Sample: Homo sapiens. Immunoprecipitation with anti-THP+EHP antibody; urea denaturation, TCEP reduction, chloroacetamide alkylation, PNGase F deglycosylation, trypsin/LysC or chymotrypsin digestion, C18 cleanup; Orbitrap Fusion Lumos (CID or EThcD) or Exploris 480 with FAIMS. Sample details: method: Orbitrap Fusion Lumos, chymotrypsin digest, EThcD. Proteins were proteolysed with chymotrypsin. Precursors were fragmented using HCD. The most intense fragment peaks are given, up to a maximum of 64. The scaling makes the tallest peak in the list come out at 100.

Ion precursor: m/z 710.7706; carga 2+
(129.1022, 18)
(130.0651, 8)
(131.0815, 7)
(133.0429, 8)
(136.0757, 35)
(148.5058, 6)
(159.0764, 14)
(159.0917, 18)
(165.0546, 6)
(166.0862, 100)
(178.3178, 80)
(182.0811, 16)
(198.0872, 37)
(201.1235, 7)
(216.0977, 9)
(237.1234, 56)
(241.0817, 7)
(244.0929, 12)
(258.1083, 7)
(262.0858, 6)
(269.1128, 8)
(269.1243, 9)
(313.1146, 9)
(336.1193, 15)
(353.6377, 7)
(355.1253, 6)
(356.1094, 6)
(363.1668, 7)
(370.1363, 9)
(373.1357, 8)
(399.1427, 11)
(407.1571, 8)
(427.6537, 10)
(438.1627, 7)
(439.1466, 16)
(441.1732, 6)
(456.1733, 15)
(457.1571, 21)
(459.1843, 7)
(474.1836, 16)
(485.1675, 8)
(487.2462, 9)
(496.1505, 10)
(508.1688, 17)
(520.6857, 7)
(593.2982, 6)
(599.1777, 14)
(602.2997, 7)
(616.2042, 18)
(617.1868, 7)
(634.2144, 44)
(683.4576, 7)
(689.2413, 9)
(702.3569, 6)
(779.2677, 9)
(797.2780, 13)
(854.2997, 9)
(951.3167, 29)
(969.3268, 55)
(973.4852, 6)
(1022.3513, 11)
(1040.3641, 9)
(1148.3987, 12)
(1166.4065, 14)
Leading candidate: QEDTC[+57.0215]YGDAGSAF - 0.99
Formula: C58H81N15O25S
Matched intensity: 63%
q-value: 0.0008
Order not shown by the fragments: Q1-E2, G10-S11
Peak annotations:
y1	166.0862
y2	237.1234
b2	258.1083
b3	373.1357
b4	474.1836
b5	634.2144
b6	797.2780
b7	854.2997
b8	969.3268
b9	1040.3641
y4-18	363.1668
b2-17	241.0817
b3-18	355.1253
b3-17	356.1094
b4-18	456.1733
b4-17	457.1571
b5-18	616.2042
b5-17	617.1868
b6-18	779.2677
b8-18	951.3167
b9-18	1022.3513
b11-18	1166.4065
int(SA-28)	131.0815
int(SA)	159.0764
int(AGS-18)	198.0872
int(AGS)	216.0977
int(GDA)	244.0929
int(TC[+57.0215])	262.0858
int(YGD)	336.1193
int(YGDA)	407.1571
int(C[+57.0215]YGD)	496.1505
immonium C(cam)	133.0429
immonium Y	136.0757